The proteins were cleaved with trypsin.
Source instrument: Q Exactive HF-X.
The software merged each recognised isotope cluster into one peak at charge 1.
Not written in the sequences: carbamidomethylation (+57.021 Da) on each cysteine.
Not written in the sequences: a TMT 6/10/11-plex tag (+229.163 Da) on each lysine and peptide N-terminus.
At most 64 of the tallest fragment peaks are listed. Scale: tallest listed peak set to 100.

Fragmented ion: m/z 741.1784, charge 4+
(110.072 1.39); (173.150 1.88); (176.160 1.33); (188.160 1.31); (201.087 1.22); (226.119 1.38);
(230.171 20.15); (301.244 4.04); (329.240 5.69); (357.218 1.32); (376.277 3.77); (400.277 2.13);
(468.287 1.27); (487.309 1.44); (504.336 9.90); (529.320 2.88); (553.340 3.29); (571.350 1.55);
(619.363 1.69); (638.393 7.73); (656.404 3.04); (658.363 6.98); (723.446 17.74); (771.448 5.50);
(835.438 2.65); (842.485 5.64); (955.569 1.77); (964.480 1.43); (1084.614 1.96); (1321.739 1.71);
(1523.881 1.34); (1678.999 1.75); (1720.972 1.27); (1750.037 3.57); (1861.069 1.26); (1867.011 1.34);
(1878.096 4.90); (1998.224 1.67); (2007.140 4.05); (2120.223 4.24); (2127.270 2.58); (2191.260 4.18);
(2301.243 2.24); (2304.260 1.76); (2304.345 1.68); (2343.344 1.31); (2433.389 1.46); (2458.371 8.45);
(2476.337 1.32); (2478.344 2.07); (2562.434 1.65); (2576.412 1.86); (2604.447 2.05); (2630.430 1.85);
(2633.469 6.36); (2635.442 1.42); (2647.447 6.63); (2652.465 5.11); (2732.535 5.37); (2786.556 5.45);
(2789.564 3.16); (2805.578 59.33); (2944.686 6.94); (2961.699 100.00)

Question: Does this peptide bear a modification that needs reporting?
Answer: No, nothing to report.

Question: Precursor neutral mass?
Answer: Subtract 1.00728 from the m/z and multiply the result by 4: 2960.684 Da.

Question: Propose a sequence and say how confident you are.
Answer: VAEELALEQAKKESEDQK
ID confidence: confident

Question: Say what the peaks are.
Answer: {"intact tag": 230.17, "a1": 301.24, "b1": 329.24, "y1": 376.28, "b2": 400.28, "y2-NH3": 487.31, "y2": 504.34, "b3": 529.32, "y3": 619.36, "b4": 658.36, "b5": 771.45, "y5": 835.44, "b6": 842.49, "b7": 955.57, "y6": 964.48, "b8": 1084.61, "y7": 1321.74, "y8": 1679.00, "y9": 1750.04, "y10-NH3": 1861.07, "y10": 1878.10, "b12": 1998.22, "y11": 2007.14, "y12": 2120.22, "b13": 2127.27, "y13": 2191.26, "y14": 2304.35, "b15": 2343.34, "y15": 2433.39, "b16": 2458.37, "y16": 2562.43, "y17": 2633.47, "p": 2961.70}

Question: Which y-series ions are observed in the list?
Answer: y1, y2, y3, y5, y6, y7, y8, y9, y10, y11, y12, y13, y14, y15, y16 and y17.